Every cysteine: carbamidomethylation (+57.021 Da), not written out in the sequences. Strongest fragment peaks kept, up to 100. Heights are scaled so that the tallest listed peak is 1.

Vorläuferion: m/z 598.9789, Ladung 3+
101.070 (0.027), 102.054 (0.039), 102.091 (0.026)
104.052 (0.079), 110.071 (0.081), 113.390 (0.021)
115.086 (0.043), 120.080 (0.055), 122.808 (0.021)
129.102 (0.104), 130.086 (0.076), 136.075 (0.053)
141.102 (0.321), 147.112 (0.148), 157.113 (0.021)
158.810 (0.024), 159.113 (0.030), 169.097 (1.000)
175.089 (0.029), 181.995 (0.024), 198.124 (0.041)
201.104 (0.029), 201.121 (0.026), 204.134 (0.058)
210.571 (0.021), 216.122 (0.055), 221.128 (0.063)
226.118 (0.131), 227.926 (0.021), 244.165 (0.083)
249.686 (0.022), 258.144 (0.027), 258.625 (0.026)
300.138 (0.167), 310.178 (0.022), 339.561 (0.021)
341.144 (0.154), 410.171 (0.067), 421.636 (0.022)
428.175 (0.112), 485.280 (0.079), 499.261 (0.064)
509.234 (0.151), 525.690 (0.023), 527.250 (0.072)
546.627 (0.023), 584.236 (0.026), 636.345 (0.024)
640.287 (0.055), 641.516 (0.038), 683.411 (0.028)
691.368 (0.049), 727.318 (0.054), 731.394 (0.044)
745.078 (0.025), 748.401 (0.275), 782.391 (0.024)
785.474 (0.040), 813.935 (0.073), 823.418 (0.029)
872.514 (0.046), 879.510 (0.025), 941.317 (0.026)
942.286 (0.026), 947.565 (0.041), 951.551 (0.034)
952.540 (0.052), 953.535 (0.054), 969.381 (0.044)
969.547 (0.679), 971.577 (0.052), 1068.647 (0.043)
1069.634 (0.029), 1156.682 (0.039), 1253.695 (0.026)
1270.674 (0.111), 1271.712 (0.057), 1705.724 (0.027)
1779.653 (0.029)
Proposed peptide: PAMPQDSVPSPRSLQGK
Conf.: 99%
Not ruled out: none
PTMs: none; Calculated monoisotopic mass: 1793.9094 Da; Matched intensity: 66%; Source protein: ATP-citrate synthase (ACLY, P53396); Residues whose order the peaks leave open: P1-A2, P4-Q5, P9-S10, P11-Q15
Matched peaks:
147.112  y_1
204.134  y_2
785.474  y_7
969.547  y_9
485.280  y_9++
1270.674  y_12
748.401  y_14++
169.097  b_2
300.138  b_3
640.287  b_6
727.318  b_7
129.102  y_1-H2O
130.086  y_1-NH3
258.144  y_5-NH3++
951.551  y_9-H2O
952.540  y_9-NH3
691.368  y_13-NH3++
141.102  a_2
198.124  int. PQ-CO
201.121  int. SL
226.118  int. PQ
341.144  int. PQD
428.175  int. PQDS
101.070  Imm-Q
104.052  Imm-M
953.535  y_9-NH3 isotope

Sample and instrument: Source organism: Homo sapiens. Digestion protease: trypsin. Fragmentation | HCD.